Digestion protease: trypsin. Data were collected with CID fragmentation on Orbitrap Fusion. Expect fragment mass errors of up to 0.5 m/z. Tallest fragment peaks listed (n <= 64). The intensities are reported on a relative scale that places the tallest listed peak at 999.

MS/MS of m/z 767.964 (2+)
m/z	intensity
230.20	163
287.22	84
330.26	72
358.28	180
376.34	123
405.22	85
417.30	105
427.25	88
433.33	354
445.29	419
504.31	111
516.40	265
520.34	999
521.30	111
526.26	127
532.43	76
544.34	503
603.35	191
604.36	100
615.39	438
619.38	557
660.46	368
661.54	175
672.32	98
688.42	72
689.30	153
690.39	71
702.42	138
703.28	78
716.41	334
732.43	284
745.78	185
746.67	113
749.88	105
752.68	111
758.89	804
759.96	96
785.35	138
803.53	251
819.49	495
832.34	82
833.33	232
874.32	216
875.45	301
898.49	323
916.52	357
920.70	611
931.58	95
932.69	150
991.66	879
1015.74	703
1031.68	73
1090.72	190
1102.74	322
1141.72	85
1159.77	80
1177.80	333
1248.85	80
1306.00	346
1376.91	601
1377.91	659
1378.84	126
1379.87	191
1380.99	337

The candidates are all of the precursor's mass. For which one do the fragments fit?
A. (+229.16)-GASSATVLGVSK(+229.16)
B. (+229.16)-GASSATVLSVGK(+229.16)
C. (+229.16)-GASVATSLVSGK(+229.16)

(+229.16)-GASVATSLVSGK(+229.16), labeled C. b and y ions that find a matching peak: 15 for A, 17 for B and 22 for C.

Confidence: very high
Peak identities:
m/z 520.34: y3
m/z 991.66: y8
m/z 758.89: prec-H2O 2+
m/z 1015.74: b9
m/z 920.70: y7
m/z 619.38: y4
m/z 544.34: b4
m/z 819.49: y6
m/z 615.39: b5
m/z 445.29: b3
m/z 916.52: b8
m/z 433.33: y2
m/z 716.41: b6
m/z 1177.80: y10
m/z 1102.74: b10
m/z 732.43: y5
m/z 516.40: a4
m/z 803.53: b7
m/z 1090.72: y9
m/z 358.28: b2
m/z 526.26: b4-H2O
m/z 376.34: y1
m/z 521.30: y3 M+1
m/z 417.30: a3
m/z 427.25: b3-H2O
m/z 1141.72: b11-H2O
m/z 287.22: b1
m/z 1248.85: y11
m/z 330.26: a2
m/z 688.42: a6